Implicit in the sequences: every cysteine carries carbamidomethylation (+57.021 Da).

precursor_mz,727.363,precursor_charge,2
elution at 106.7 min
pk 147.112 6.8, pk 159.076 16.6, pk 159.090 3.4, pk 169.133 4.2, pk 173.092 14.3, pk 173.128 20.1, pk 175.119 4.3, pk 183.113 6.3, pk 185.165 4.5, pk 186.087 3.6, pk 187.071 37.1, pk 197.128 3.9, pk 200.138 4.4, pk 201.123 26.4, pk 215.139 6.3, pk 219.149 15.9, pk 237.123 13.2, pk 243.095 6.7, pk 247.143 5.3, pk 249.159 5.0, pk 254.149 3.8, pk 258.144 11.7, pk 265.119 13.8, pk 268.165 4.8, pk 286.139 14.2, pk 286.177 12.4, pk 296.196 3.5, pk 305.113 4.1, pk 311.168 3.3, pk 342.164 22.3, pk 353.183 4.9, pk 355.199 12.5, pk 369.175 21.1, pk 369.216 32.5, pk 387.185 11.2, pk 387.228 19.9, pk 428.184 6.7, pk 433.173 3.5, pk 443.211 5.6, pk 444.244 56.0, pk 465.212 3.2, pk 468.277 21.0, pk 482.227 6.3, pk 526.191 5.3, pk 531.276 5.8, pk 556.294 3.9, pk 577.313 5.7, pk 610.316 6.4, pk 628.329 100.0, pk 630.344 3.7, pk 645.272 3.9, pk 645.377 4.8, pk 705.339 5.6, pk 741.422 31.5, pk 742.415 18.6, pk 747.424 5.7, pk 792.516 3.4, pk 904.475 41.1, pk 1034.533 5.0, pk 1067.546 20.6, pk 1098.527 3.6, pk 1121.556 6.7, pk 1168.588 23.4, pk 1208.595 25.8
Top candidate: DAVTYYLPSPAEK
Reliability: very strong
PTMs: none
Identified fragments:
y1: 147.112
y4: 444.244
y5: 531.276
y6: 628.329
y8: 904.475
y9: 1067.546
y10: 1168.588
b2: 187.071
b3: 286.139
b4: 387.185
y6-18: 610.316
b4-18: 369.175
a2: 159.076
a3: 258.144
VT-28 internal: 173.128
VT-18 internal: 183.113
VT internal: 201.123
TY-28 internal: 237.123
TY internal: 265.119
PSPA internal: 353.183
PSPAE internal: 482.227

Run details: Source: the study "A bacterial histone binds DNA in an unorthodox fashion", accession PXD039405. Recorded for this sample: organism: Bdellovibrio bacteriovorus; material: cells; extract: whole cell extract; method: Q Exactive, HCD, 120 min gradient. Peptides were generated by digestion with trypsin. Fragmentation type: HCD.